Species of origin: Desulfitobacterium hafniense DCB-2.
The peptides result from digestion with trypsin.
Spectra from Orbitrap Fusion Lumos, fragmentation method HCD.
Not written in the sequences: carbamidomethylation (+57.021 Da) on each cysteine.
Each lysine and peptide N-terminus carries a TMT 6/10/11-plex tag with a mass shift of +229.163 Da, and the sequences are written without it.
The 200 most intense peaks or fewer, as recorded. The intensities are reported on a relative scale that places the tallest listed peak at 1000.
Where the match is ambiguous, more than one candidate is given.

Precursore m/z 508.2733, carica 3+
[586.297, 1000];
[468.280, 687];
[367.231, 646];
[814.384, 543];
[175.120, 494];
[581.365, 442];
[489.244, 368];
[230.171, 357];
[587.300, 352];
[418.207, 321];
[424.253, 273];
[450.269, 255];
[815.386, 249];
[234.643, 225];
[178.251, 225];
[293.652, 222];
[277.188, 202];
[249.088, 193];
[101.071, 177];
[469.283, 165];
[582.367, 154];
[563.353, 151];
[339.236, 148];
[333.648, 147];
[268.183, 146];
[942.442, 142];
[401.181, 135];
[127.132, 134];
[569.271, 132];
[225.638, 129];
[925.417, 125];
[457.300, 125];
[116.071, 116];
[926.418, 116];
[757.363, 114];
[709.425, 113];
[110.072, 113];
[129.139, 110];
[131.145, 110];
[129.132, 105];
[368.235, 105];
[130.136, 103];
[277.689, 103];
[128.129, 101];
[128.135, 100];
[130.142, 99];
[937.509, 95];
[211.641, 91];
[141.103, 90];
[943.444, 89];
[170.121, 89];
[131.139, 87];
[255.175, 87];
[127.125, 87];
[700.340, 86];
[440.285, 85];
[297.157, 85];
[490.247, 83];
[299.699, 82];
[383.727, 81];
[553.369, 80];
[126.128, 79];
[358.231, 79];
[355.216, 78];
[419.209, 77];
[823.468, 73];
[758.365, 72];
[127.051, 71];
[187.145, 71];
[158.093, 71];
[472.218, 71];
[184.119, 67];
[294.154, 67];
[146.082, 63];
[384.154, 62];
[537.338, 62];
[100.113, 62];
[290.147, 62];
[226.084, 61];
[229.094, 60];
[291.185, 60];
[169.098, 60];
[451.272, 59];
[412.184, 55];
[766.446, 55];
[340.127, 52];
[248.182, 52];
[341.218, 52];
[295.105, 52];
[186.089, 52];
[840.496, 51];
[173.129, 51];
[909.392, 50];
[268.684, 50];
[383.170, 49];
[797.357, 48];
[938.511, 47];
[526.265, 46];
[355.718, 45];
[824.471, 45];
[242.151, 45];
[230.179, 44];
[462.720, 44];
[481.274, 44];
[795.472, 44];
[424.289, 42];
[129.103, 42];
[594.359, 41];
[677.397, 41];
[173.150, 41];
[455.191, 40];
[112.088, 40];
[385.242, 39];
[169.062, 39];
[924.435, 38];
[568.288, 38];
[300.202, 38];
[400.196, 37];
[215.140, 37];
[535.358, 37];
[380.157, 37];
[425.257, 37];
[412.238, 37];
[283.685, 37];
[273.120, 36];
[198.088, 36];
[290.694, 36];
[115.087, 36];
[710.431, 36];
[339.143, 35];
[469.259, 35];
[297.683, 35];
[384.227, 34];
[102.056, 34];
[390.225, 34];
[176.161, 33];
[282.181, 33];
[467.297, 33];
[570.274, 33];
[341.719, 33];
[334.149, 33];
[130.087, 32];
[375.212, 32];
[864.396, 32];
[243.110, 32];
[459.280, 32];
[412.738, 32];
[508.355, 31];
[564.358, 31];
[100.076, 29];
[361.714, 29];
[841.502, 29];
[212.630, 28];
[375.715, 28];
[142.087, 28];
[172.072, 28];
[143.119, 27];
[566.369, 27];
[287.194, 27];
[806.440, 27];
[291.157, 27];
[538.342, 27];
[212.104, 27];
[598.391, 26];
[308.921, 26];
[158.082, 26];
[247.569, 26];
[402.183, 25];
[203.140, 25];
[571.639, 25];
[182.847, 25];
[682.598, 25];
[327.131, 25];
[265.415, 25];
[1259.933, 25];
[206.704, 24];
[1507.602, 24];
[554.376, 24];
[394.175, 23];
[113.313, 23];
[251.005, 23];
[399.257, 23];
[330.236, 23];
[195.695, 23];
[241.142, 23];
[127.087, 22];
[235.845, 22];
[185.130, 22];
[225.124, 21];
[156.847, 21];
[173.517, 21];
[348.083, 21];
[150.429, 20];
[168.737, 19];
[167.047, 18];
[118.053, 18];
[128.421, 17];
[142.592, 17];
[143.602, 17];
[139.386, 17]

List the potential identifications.
HTLQGGNPAQDR 0.99

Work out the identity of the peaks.
immonium Q = 101.071; immonium H = 110.072; immonium R-NH3 = 112.088; reporter = 126.128; reporter = 127.125; reporter = 127.132; reporter = 128.129; reporter = 128.135; reporter = 129.132; reporter = 129.139; reporter = 130.136; reporter = 130.142; reporter = 131.139; reporter = 131.145; int. PA-CO = 141.103; y1-NH3+ = 158.093; int. PA = 169.098; int. GN = 172.072; y1+ = 175.120; b1++ = 184.119; int. QG = 186.089; int. TL-CO = 187.145; int. NP = 212.104; int. TL = 215.140; b2-H2O++ = 225.638; int. GGN = 229.094; cleaved tag = 230.171; b2++ = 234.643; int. LQ = 242.151; int. QGG = 243.110; y2-NH3+ = 273.120; b3-H2O++ = 282.181; y2+ = 290.147; b3++ = 291.185; y5++ = 293.652; y5++ M+1 = 294.154; int. PAQ = 297.157; a1+ = 339.236; b4++ = 355.216; b4++ M+1 = 355.718; b1+ = 367.231; b1+ M+1 = 368.235; b5-NH3++ = 375.212; b5-NH3++ M+1 = 375.715; b5++ = 383.727; b5++ M+1 = 384.227; y3-H2O+ = 400.196; y3-NH3+ = 401.181; y3-NH3+ M+1 = 402.183; int. PAQD = 412.184; b6++ = 412.238; b6++ M+1 = 412.738; y3+ = 418.207; y3+ M+1 = 419.209; a2+ = 440.285; b2-H2O+ = 450.269; b2-H2O+ M+1 = 451.272; y9-H2O++ = 462.720; b2+ = 468.280; b7++ = 469.259; b2+ M+1 = 469.283; y4-NH3+ = 472.218; y4+ = 489.244; y4+ M+1 = 490.247; a3+ = 553.369; a3+ M+1 = 554.376; b3-H2O+ = 563.353; b3-H2O+ M+1 = 564.358; y5-H2O+ = 568.288; y5-NH3+ = 569.271; y5-NH3+ M+1 = 570.274; b3+ = 581.365; b3+ M+1 = 582.367; y5+ = 586.297; y5+ M+1 = 587.300; y6+ = 700.340; b4+ = 709.425; b4+ M+1 = 710.431; y7+ = 757.363; y7+ M+1 = 758.365; b5+ = 766.446; a6+ = 795.472; y8-NH3+ = 797.357; b6-NH3+ = 806.440; y8+ = 814.384; y8+ M+1 = 815.386; b6+ = 823.468; b6+ M+1 = 824.471; y9-H2O+ = 924.435; y9-NH3+ = 925.417; y9-NH3+ M+1 = 926.418; b7+ = 937.509; b7+ M+1 = 938.511; y9+ = 942.442; y9+ M+1 = 943.444

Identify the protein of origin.
Stage 0 sporulation protein A homolog (Dhaf_4779, B8FZ22), residues 338 to 349.

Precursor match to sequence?
The error is +8.5 ppm relative to the theoretical m/z of 508.2690.

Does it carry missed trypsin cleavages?
None.

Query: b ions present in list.
b1, b2, b3, b4, b5, b6 and b7.